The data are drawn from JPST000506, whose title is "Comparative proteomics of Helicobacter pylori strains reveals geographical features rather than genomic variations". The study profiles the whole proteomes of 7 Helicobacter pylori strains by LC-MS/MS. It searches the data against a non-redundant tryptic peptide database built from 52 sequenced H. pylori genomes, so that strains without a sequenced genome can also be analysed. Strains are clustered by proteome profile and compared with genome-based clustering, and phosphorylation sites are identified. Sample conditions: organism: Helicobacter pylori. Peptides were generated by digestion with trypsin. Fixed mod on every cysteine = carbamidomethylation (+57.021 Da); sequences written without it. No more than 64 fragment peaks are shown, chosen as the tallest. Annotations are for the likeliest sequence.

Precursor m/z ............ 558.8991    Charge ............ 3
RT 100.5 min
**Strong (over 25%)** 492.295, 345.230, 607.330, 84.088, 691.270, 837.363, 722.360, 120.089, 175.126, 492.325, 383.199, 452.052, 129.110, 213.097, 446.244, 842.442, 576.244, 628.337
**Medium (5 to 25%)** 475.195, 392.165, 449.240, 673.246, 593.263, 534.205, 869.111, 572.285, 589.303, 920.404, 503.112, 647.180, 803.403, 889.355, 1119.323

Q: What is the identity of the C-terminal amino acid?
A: Arginine, written R.

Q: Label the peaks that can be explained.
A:
- y3, 345.23
- y4, 492.30
- y5, 607.33
- y6, 722.36
- y7, 837.36
- b5, 576.24
- b6, 691.27
- y5-H2O, 589.30

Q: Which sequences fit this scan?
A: KGNM[+15.9949]EDM[+15.9949]DDDFGLR
Confidence: 99%

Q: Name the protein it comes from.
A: Zinc ABC transporter substrate-binding protein (BB468_07575, A0AB36S1Z1, Helicobacter pylori), residues 98 to 111 (not unique: other genes encoding it, 27).